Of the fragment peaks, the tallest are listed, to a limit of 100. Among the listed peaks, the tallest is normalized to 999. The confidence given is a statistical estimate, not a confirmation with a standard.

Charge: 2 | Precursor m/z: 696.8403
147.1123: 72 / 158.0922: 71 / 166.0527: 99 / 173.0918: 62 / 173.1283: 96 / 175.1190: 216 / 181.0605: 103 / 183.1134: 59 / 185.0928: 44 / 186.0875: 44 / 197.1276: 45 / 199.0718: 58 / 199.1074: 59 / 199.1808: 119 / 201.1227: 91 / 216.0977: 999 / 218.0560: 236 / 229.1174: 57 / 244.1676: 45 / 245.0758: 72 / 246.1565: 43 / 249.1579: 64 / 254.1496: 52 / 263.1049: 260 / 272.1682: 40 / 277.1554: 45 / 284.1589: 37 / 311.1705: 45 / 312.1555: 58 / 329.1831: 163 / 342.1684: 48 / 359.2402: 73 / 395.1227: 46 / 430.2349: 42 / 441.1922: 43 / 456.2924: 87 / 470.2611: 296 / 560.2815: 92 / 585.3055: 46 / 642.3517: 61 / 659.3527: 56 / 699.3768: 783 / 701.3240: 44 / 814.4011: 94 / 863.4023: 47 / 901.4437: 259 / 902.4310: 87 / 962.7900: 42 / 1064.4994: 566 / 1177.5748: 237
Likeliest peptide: SQIYSDGPGEALR
Probability correct: 99%
Mods: none | Calculated mass: 1391.6681 Da | Matched intensity: 58% | Cleavages seen: 8 of 12 | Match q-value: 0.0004 | Species: Homo sapiens | Neutral mass: 1391.666 Da | Residues whose order the peaks leave open: S1-Q2, P8-E10, A11-L12
Annotated peaks: b2 = 216.0977; y7 = 699.3768; y10 = 1064.4994; y9 = 901.4437; y11 = 1177.5748; y1 = 175.1190; b3 = 329.1831; y8 = 814.4011; y3 = 359.2402; y1-NH3 = 158.0922; int(IY-CO) = 249.1579; y6 = 642.3517; b2-NH3 = 199.0718; b3-NH3 = 312.1555; int(IY) = 277.1554; b3-H2O = 311.1705

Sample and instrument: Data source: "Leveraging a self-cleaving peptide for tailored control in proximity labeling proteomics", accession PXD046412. This one is from Homo sapiens. Conditions of this sample: material: cells; extract: streptavidin pull-down of biotinylated proteins. Digested with trypsin. Instrument = Q Exactive HF. The software merged each recognised isotope cluster into one peak at charge 1.